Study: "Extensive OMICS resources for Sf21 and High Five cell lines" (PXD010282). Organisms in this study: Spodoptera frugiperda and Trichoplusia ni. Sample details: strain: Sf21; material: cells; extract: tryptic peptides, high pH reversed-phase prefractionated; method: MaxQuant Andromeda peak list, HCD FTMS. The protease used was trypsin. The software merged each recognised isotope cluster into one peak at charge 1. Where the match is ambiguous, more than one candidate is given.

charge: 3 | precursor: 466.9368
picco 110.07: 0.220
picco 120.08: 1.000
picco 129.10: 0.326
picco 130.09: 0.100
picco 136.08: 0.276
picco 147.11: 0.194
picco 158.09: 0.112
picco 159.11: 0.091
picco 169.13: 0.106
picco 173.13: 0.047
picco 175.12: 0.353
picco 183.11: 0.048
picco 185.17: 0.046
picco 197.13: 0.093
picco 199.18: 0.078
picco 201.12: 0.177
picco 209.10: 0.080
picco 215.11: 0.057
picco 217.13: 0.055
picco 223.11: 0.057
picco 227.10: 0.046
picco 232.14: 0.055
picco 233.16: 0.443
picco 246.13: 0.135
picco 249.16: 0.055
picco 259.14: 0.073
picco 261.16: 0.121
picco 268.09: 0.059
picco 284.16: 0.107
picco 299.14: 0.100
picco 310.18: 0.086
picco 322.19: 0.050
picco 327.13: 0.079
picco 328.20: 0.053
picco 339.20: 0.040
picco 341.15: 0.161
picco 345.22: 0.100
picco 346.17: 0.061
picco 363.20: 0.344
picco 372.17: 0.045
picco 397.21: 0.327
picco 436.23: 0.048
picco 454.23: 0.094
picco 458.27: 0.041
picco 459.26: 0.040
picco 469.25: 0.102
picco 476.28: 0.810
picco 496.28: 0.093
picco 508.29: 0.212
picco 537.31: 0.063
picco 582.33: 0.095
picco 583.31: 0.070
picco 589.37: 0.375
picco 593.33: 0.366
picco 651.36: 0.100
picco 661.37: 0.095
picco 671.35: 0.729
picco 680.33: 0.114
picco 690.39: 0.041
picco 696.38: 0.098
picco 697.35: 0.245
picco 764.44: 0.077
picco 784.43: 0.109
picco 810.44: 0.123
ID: DLKPENILLSTR
Match probability: 99%
Modifications: none | Theoretical neutral mass: 1397.7878 Da | Matched intensity: 35% | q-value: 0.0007 | Neutral mass: 1397.789 Da | Residues whose order the peaks leave open: D1-E5, S10-T11
Identified fragments: y1-NH3+ (158.09) | y1+ (175.12) | a2+ (201.12) | y2-NH3+ (259.14) | b3-H2O+ (339.20) | PEN internal (341.15) | y3-NH3+ (346.17) | y3+ (363.20) | b7-NH3++ (397.21) | PENI internal (454.23) | y4-H2O+ (458.27) | y4-NH3+ (459.26) | y4+ (476.28) | b5+ (583.31) | y5+ (589.37) | b6-NH3+ (680.33) | b6+ (697.35) | b7+ (810.44)